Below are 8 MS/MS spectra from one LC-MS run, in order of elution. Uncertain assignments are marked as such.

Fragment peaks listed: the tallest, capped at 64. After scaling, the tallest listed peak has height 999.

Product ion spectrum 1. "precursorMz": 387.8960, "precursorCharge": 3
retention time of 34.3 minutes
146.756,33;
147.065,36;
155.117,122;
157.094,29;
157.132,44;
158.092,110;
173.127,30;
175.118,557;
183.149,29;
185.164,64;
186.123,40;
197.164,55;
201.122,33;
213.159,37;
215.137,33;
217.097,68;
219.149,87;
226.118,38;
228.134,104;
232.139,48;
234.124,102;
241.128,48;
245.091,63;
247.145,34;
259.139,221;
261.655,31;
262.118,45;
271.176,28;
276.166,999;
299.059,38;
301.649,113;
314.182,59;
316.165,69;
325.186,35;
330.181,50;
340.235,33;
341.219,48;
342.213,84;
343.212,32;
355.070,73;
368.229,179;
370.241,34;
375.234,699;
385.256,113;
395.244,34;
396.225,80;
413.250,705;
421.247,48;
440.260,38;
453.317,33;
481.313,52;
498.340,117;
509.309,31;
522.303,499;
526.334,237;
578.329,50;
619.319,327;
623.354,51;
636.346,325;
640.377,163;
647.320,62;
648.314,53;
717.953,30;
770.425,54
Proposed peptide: (+57.02)-KGVAINFVTR - leaning
Identified fragments:
* 158.092 = y1-17
* 173.127 = int VT-28
* 175.118 = y1
* 186.123 = b1
* 201.122 = int VT
* 219.149 = int FV-28
* 226.118 = b2-17
* 228.134 = int IN
* 234.124 = int NF-28
* 247.145 = int FV
* 259.139 = y2-17
* 261.655 = y4^2
* 262.118 = int NF
* 276.166 = y2
* 325.186 = b3-17
* 341.219 = int GVAI
* 342.213 = b3
* 375.234 = y3
* 385.256 = a4
* 395.244 = b4-18
* 396.225 = b4-17
* 413.250 = b4
* 498.340 = a5
* 509.309 = b5-17
* 522.303 = y4
* 526.334 = b5
* 619.319 = y5-17
* 623.354 = b6-17
* 636.346 = y5
* 640.377 = b6
* 770.425 = b7-17

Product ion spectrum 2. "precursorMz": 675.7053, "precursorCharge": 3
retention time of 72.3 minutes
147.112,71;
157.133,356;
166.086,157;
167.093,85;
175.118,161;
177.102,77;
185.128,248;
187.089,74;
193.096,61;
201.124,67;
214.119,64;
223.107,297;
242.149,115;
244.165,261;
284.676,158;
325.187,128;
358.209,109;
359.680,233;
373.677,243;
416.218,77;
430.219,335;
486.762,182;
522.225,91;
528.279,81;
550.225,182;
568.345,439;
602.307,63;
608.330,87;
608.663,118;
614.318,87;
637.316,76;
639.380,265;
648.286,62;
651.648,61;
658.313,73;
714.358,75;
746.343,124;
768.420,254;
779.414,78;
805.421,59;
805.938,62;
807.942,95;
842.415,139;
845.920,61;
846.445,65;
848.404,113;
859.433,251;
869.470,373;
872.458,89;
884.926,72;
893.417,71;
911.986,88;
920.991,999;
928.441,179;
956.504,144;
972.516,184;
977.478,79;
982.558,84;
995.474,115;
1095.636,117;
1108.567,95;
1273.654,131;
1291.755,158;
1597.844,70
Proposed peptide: IAPEEH(+57.02)PVLLTEAPLNPK - tentative / IAPEE(+57.02)HPVLLTEAPLNPK - doubtful
Same sequence; the site is what is uncertain.
Identified fragments, assuming the first:
* 147.112 = y1
* 157.133 = a2
* 185.128 = b2
* 244.165 = y2
* 284.676 = y5^2
* 325.187 = int PLN
* 358.209 = y3
* 550.225 = int PEEH(+57.02)
* 568.345 = y5
* 639.380 = y6
* 746.343 = int PEEH(+57.02)PV
* 768.420 = y7
* 807.942 = y14^2
* 869.470 = y8
* 872.458 = y15^2
* 911.986 = y16-18^2
* 920.991 = y16^2
* 956.504 = y17^2
* 982.558 = y9
* 1095.636 = y10
* 1291.755 = y12
* 1597.844 = y14-17

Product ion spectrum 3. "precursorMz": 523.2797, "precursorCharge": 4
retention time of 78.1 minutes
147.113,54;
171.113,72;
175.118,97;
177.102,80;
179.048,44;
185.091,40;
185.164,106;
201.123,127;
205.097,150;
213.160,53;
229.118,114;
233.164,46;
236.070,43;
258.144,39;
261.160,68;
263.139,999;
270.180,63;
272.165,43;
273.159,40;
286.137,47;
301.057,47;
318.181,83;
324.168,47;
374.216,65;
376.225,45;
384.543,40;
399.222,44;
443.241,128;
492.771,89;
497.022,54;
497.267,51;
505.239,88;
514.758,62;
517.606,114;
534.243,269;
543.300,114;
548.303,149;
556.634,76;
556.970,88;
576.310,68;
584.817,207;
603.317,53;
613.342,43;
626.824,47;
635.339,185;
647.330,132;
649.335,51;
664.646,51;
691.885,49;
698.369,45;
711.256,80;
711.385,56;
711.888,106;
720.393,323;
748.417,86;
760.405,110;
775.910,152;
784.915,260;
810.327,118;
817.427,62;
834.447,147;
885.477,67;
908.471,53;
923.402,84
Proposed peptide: FGIVE(+57.02)GLMTTVHSITATQK - doubtful / FGIVEGLM(+57.02)TTVHSITATQK - doubtful
Same sequence; the site is what is uncertain.
Identified fragments, assuming the first:
* 147.113 = y1
* 177.102 = a2
* 205.097 = b2
* 258.144 = y2-17
* 270.180 = int GIV
* 318.181 = b3
* 324.168 = int VHS
* 399.222 = int IVE(+57.02)
* 443.241 = y8^2
* 492.771 = y9^2
* 543.300 = y10^2
* 548.303 = y5
* 584.817 = y11-18^2
* 603.317 = b5
* 748.417 = y7
* 885.477 = y8
* 908.471 = b17^2

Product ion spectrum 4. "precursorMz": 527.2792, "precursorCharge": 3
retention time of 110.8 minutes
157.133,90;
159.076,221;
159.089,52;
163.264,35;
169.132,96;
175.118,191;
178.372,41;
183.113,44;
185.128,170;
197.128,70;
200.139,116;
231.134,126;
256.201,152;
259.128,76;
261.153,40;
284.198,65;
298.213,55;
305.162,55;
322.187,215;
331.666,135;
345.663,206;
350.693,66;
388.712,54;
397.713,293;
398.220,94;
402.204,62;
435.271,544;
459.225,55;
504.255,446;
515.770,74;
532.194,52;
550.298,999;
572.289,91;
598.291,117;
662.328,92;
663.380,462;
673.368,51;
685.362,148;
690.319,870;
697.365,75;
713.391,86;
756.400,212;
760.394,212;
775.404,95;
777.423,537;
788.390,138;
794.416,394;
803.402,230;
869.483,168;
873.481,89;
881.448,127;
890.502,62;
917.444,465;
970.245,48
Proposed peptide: ARFEE(+57.02)LNIDLFR - leaning
Identified fragments:
* 175.118 = y1
* 305.162 = y2-17
* 322.187 = y2
* 345.663 = b5^2
* 402.204 = b6^2
* 435.271 = y3
* 459.225 = b7^2
* 504.255 = b4
* 515.770 = b8^2
* 550.298 = y4
* 662.328 = a5
* 663.380 = y5
* 690.319 = b5
* 760.394 = y6-17
* 775.404 = a6
* 777.423 = y6
* 803.402 = b6
* 873.481 = y7-17
* 890.502 = y7
* 917.444 = b7

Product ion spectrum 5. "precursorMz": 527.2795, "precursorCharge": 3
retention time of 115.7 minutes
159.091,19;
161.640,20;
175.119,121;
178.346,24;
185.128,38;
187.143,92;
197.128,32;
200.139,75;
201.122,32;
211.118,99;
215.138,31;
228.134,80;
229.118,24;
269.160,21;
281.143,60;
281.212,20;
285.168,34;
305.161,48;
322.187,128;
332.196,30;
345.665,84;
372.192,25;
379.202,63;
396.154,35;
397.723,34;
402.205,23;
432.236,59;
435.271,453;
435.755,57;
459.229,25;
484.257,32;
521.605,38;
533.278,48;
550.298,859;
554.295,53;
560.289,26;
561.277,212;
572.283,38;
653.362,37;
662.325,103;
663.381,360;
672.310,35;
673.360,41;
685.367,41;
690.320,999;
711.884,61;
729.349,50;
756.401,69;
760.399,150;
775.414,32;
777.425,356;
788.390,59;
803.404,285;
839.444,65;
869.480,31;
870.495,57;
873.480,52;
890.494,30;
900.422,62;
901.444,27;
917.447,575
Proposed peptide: (+57.02)-ARFEELNIDLFR - leaning
Identified fragments:
* 175.119 = y1
* 200.139 = int LN-28
* 201.122 = int ID-28
* 228.134 = int LN
* 229.118 = int ID
* 281.143 = b4^2
* 285.168 = b2
* 305.161 = y2-17
* 322.187 = y2
* 332.196 = y5^2
* 345.665 = b5^2
* 402.205 = b6^2
* 432.236 = b3
* 435.271 = y3
* 459.229 = b7^2
* 521.605 = precursor-17^3
* 533.278 = y4-17
* 550.298 = y4
* 561.277 = b4
* 662.325 = a5
* 663.381 = y5
* 672.310 = b5-18
* 690.320 = b5
* 760.399 = y6-17
* 775.414 = a6
* 777.425 = y6
* 803.404 = b6
* 873.480 = y7-17
* 900.422 = b7-17
* 917.447 = b7

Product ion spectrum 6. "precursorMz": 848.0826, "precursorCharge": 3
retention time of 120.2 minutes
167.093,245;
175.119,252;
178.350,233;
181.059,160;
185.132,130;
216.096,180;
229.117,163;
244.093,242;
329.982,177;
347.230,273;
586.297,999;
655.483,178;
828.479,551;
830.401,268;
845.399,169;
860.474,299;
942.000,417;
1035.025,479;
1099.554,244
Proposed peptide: ENTEGEYAGLEH(+57.02)EVVPGVVESLK - doubtful / ENTEGEYAGLEHE(+57.02)VVPGVVESLK - doubtful / ENTEGEYAGLE(+57.02)HEVVPGVVESLK - doubtful
Same sequence; the site is what is uncertain.
Identified fragments, assuming the first:
* 216.096 = a2
* 229.117 = int EV
* 244.093 = b2
* 347.230 = y3
* 828.479 = y8
* 860.474 = y16^2
* 942.000 = y17^2
* 1035.025 = y19^2
* 1099.554 = y20^2

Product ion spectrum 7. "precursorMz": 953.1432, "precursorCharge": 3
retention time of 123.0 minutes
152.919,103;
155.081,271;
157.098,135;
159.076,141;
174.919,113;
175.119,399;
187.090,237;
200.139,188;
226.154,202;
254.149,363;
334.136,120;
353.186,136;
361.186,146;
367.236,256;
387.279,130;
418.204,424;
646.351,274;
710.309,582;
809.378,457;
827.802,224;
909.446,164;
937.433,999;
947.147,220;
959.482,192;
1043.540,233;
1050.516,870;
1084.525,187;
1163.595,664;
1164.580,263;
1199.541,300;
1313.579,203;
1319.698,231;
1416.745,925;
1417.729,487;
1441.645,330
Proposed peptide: KEQIFSTYSDNQPGVLIQVYEGE(+57.02)R - leaning / KEQIFSTYSDNQPGVLIQVYE(+57.02)GER - doubtful
Same sequence; the site is what is uncertain.
Identified fragments, assuming the first:
* 155.081 = int PG
* 157.098 = int GV
* 175.119 = y1
* 254.149 = int PGV
* 361.186 = y2
* 418.204 = y3
* 646.351 = b5
* 710.309 = y5
* 809.378 = y6
* 937.433 = y7
* 947.147 = precursor-18^3
* 1050.516 = y8
* 1084.525 = b9
* 1163.595 = y9
* 1199.541 = b10
* 1313.579 = b11
* 1319.698 = y11
* 1416.745 = y12
* 1441.645 = b12

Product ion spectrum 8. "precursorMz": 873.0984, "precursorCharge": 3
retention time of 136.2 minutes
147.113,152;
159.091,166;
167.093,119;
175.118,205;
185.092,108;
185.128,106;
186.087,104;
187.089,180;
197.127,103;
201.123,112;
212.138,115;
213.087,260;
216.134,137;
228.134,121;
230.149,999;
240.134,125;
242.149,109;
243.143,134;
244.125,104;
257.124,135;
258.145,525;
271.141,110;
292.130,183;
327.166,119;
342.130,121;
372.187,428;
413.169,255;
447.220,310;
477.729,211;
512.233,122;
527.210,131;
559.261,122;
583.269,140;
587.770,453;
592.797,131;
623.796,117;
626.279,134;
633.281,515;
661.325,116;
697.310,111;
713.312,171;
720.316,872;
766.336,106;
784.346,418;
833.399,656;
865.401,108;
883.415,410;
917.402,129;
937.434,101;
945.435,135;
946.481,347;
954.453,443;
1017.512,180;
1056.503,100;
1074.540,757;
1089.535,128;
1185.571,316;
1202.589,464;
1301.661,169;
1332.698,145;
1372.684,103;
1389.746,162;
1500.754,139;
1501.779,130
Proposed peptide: (+57.02)-SINPDEAVAYGAAVQGAILSGEGNEK - leaning
Identified fragments:
* 147.113 = y1
* 185.092 = int PD-28
* 185.128 = int AI
* 186.087 = int QG
* 187.089 = y3-17^2
* 201.123 = int LS
* 213.087 = int PD
* 228.134 = int IN
* 230.149 = a2
* 240.134 = b2-18
* 242.149 = int AVA
* 257.124 = int QGA
* 258.145 = b2
* 292.130 = int AYG
* 342.130 = int PDE
* 372.187 = b3
* 413.169 = int PDEA
* 447.220 = y4
* 512.233 = int PDEAV
* 583.269 = int PDEAVA
* 592.797 = y12-18^2
* 633.281 = y6
* 713.312 = b6
* 720.316 = y7
* 766.336 = b7-18
* 784.346 = b7
* 833.399 = y8
* 865.401 = b8-18
* 883.415 = b8
* 937.434 = b9-17
* 946.481 = y9
* 954.453 = b9
* 1017.512 = y10
* 1074.540 = y11
* 1185.571 = y12-17
* 1202.589 = y12
* 1301.661 = y13
* 1500.754 = y16

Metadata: Organism(s): Arabidopsis thaliana. Proteolysis was carried out with trypsin.